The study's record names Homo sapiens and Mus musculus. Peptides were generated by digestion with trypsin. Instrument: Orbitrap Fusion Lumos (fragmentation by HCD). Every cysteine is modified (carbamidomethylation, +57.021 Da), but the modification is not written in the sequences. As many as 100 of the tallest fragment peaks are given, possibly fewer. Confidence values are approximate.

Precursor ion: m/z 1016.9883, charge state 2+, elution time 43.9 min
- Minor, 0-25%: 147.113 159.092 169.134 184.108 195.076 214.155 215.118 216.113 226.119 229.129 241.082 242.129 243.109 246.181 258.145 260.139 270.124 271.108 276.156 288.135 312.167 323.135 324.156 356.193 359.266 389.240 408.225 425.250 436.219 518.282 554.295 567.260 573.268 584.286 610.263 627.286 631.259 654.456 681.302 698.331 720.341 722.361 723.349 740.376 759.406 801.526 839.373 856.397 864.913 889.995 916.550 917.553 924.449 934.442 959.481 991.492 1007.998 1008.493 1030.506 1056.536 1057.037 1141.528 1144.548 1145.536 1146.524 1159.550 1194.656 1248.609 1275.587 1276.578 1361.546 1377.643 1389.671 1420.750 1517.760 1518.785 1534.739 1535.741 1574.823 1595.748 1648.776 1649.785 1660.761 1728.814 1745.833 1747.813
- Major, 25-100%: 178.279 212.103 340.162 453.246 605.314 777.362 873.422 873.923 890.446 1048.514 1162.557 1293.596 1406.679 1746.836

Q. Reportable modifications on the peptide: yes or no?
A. No modification to report.

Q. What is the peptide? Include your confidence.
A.
- WTPNQLMNGTLGDSELEK: firm, 99%

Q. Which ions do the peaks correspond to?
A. 147.113 = y1, 159.092 = immonium W, 184.108 = int(PN-CO), 212.103 = int(PN), 243.109 = int(NQ), 258.145 = y2-H2O, 260.139 = a2, 270.124 = b2-H2O, 276.156 = y2, 288.135 = b2, 340.162 = int(PNQ), 356.193 = int(NQL), 389.240 = y3, 453.246 = int(PNQL), 518.282 = y4, 573.268 = y11-NH3 2+, 584.286 = int(PNQLM), 605.314 = y5, 610.263 = b5-NH3, 627.286 = b5, 698.331 = int(PNQLMN), 720.341 = y6, 722.361 = b6-H2O, 723.349 = b6-NH3, 740.376 = b6, 777.362 = y7, 864.913 = y16-NH3 2+, 873.422 = y16 2+, 873.923 = y16 2+ M+1, 890.446 = y8, 991.492 = y9, 1030.506 = y10-H2O, 1048.514 = y10, 1144.548 = y11-H2O, 1145.536 = y11-NH3, 1162.557 = y11, 1275.587 = y12-H2O, 1276.578 = y12-NH3, 1293.596 = y12, 1406.679 = y13, 1534.739 = y14, 1535.741 = y14 M+1, 1648.776 = y15, 1649.785 = y15 M+1, 1728.814 = y16-NH3, 1745.833 = y16, 1746.836 = y16 M+1